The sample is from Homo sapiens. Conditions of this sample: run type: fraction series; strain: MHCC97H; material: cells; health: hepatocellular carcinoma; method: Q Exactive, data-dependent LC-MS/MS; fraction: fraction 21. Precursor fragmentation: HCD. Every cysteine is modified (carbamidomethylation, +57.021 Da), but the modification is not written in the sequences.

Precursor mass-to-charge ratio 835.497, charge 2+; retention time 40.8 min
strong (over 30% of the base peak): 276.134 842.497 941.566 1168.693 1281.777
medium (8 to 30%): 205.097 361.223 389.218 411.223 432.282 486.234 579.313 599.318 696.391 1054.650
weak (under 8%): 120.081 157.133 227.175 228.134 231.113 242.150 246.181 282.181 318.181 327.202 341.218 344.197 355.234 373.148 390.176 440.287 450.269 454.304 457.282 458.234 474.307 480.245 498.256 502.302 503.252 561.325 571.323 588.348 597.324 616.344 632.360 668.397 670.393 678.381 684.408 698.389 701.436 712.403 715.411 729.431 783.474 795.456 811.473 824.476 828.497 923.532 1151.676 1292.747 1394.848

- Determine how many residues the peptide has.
  Residues: 16.

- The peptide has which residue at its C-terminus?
  K, that is, lysine.

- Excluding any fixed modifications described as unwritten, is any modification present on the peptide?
  No, none.

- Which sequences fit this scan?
  FGAILNLVPLAESVVK
Chance of being right: 0.99

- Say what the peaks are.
  120.081 → Imm-F
205.097 → b2
227.175 → IL internal
228.134 → LN internal
242.150 → GAI internal
246.181 → y2
276.134 → b3
282.181 → PLA internal
327.202 → NLV internal
341.218 → ILN internal
355.234 → GAIL internal
361.223 → a4
389.218 → b4
411.223 → PLAE internal
432.282 → y4
440.287 → LNLV internal
454.304 → ILNL internal
474.307 → a5
498.256 → PLAES internal
502.302 → b5
561.325 → y5
588.348 → a6
597.324 → PLAESV internal
599.318 → b6-NH3
616.344 → b6
632.360 → y6
701.436 → a7
712.403 → b7-NH3
729.431 → b7
811.473 → b8-NH3
828.497 → b8
842.497 → y8
941.566 → y9
1054.650 → y10
1151.676 → y11-NH3
1168.693 → y11
1281.777 → y12

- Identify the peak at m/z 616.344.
  The ion at m/z 616.344 is b6, corresponding to the first 6 residues (FGAILN), charge 1+.

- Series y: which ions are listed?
  y2, y4, y5, y6, y8, y9, y10, y11 and y12.

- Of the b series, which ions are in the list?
  b2, b3, b4, b5, b6, b7 and b8.